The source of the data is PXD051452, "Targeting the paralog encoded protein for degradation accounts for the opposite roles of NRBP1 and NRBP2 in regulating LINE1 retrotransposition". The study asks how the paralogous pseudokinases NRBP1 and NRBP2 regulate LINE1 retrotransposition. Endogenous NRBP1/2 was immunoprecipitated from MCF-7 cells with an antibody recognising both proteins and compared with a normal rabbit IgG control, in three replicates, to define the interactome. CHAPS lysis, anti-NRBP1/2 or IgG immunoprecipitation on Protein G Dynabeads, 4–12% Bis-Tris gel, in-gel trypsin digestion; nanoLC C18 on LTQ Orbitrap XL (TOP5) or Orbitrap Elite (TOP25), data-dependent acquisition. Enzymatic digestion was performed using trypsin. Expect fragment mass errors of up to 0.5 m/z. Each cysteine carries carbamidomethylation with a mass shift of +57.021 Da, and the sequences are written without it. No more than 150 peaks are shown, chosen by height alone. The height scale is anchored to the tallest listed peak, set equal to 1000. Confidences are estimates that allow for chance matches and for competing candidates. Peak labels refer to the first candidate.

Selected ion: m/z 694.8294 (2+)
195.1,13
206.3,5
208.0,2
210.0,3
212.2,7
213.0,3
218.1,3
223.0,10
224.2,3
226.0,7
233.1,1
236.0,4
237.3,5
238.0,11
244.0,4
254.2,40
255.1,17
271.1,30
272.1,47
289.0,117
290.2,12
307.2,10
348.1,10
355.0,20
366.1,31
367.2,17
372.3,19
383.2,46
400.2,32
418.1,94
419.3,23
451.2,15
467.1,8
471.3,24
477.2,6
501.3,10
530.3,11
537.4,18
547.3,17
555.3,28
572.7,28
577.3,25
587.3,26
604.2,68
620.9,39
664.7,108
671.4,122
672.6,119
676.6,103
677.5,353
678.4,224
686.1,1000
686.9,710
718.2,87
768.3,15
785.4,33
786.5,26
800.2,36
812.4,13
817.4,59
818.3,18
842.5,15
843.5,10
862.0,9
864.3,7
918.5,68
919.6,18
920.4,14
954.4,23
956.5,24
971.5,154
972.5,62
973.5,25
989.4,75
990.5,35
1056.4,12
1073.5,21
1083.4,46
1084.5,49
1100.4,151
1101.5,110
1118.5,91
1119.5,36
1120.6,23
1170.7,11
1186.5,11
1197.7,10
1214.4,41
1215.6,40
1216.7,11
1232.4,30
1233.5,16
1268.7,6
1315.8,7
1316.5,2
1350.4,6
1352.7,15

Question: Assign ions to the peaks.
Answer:
254.2	b2-NH3
272.1	y2-NH3
289.0	y2
383.2	b3-NH3
418.1	y3
419.3	y3+i
471.3	b4
555.3	b5-NH3
587.3	y5-NH3
604.2	y5
671.4	b6
686.1	parent-H2O^2
718.2	y6
785.4	b7
800.2	y7-NH3
817.4	y7
818.3	y7+i
918.5	y8
919.6	y8+i
954.4	b9-NH3
971.5	b9
989.4	y9
990.5	y9+i
1083.4	b10-NH3
1100.4	b10
1101.5	b10+i
1118.5	y10
1119.5	y10+i
1214.4	b11

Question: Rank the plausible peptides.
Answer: NREATVNGEENR
Confidence in the match: near certain

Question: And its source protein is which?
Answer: F-box-like/WD repeat-containing protein TBL1X (TBL1X, O60907), residues 190 to 201.